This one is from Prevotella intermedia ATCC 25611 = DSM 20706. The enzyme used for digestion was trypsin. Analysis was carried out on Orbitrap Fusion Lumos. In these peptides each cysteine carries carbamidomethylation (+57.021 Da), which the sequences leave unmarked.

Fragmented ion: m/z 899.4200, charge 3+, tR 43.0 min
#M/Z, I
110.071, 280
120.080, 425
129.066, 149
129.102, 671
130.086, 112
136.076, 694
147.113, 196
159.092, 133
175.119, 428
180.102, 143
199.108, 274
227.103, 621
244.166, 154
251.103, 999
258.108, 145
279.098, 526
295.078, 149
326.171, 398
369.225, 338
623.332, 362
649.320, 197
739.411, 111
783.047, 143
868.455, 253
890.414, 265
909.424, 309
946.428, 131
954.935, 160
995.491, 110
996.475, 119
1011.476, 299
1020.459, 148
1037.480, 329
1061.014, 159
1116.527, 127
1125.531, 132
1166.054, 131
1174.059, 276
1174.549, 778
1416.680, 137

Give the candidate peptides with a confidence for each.
DYAPEVLESFENKHQGNDYWVR
Reliability: secure, 99%
Other contenders: none close

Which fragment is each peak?
- 110.071: imm H
- 120.080: imm F
- 136.076: imm Y
- 159.092: imm W
- 175.119: y1+
- 199.108: internal PE-CO
- 227.103: internal PE
- 251.103: a2+
- 279.098: b2+
- 326.171: internal PEV
- 623.332: y4+
- 783.047: y19+++
- 890.414: y14++
- 909.424: y7+
- 946.428: y15-NH3++
- 954.935: y15++
- 1011.476: y16++
- 1020.459: y8-NH3+
- 1037.480: y8+
- 1061.014: y17++
- 1116.527: y18-H2O++
- 1125.531: y18++
- 1174.059: y19++
- 1174.549: y9+
- 1416.680: y11+